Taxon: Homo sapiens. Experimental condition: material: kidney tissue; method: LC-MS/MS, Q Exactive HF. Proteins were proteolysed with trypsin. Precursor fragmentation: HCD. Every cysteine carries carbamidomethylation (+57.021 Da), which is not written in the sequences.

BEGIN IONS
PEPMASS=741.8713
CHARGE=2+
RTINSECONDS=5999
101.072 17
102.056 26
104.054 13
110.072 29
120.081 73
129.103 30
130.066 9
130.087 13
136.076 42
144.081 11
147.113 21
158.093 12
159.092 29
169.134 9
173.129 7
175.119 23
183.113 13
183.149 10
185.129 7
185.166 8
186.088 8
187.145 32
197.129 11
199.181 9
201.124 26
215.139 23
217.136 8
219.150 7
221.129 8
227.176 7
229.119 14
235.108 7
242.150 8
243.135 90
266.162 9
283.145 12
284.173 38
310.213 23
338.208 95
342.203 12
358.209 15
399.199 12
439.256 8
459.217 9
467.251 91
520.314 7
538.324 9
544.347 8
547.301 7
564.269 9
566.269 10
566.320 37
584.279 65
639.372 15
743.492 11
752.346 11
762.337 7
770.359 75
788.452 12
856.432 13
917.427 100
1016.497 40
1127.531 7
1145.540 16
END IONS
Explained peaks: 101.072 [imm(Q)]; 102.056 [imm(E)]; 110.072 [imm(H)]; 120.081 [imm(F)]; 129.103 [y1-H2O]; 130.087 [y1-NH3]; 147.113 [y1]; 158.093 [int(GQ-CO)]; 159.092 [imm(W)]; 186.088 [int(GQ)]; 197.129 [a2]; 199.181 [int(LL-CO)]; 201.124 [int(EV-CO)]; 215.139 [int(LE-CO)]; 227.176 [int(LL)]; 229.119 [int(EV)]; 243.135 [int(LE)]; 266.162 [y2-H2O]; 284.173 [y2]; 310.213 [a3]; 338.208 [b3]; 342.203 [int(LEV)]; 399.199 [y3]; 439.256 [a4]; 459.217 [y7^2+]; 467.251 [b4]; 538.324 [a5]; 564.269 [y9-H2O^2+]; 566.269 [y5-H2O]; 566.320 [b5]; 584.279 [y5]; 752.346 [y6-H2O]; 770.359 [y6]; 917.427 [y7]; 1016.497 [y8]; 1127.531 [y9-H2O]; 1145.540 [y9]
Possible peptides: {"[Gln->pyro-Glu]-QLLEVFWGQDHK": "99%"}
Theoretical neutral mass: 1481.7303 Da; Error: -1.5 ppm; Share of listed intensity explained: 77%; Backbone bonds with an ion: 8 of 11; Protein match: Protein KHNYN (KHNYN, O15037); Observed mass: 1481.728 Da; Order not shown by the fragments: Q1-L3, G8-Q9